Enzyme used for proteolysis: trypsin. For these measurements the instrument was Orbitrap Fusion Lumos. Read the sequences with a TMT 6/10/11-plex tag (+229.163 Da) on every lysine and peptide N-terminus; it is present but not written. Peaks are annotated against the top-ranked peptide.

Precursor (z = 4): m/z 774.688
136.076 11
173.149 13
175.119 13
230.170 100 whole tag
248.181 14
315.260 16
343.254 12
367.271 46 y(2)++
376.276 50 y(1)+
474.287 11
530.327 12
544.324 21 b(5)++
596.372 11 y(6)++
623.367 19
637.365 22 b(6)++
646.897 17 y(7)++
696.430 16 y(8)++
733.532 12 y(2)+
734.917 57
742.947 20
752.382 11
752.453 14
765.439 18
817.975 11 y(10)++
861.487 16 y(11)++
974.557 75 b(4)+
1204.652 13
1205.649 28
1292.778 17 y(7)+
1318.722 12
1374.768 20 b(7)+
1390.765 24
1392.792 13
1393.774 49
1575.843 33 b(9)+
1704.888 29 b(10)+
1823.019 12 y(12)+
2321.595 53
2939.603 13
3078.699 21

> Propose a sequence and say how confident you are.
{"EKEELWTSNEVTLETDKK": 0.99}

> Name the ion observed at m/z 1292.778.
m/z 1292.778 represents y(7)+, namely the last 7 residues (TLETDKK), charge 1+.